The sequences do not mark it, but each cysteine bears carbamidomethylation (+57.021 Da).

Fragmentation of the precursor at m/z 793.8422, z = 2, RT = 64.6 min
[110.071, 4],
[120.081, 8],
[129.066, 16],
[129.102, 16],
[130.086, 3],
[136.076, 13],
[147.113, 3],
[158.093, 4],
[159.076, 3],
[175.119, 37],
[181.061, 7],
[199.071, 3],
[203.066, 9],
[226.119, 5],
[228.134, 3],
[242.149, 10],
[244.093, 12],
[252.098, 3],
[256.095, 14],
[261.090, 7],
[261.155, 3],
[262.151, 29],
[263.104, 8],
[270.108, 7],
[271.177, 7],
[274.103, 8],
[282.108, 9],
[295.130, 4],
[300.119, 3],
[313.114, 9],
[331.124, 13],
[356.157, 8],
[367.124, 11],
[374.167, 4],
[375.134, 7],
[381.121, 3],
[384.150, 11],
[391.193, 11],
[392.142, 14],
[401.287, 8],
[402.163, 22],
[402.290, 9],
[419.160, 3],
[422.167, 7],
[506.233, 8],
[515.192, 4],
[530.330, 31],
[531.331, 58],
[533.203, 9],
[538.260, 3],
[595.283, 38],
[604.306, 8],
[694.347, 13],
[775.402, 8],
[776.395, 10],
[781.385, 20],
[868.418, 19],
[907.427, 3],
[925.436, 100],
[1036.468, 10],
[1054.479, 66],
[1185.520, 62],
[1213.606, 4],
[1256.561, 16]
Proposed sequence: GADSAMEGSSVGFESR, 99%
Mods: none
Mass error: +1.3 ppm
Taxon: Nematostella vectensis
Measured neutral mass: 1585.670 Da
Order taken from the database: G1-A2
Fragment ions:
  120.081 Imm-F
  129.066 b2
  158.093 y1-NH3
  159.076 internal SA
  175.119 y1
  203.066 internal DS
  244.093 b3
  256.095 internal ADS-H2O
  261.090 internal ME
  262.151 y2
  274.103 internal ADS
  313.114 b4-H2O
  331.124 b4
  374.167 y3-NH3
  384.150 b5-H2O
  391.193 y3
  402.163 b5
  419.160 internal SAME
  515.192 b6-H2O
  533.203 b6
  538.260 y4
  595.283 y5
  694.347 y6
  781.385 y7
  868.418 y8
  907.427 y9-H2O
  925.436 y9
  1036.468 y10-H2O
  1054.479 y10
  1185.520 y11
  1256.561 y12

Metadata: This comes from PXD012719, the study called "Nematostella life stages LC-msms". The biological material was derived from Nematostella vectensis. Digestion: trypsin. MS instrument: Q Exactive | fragmentation: HCD.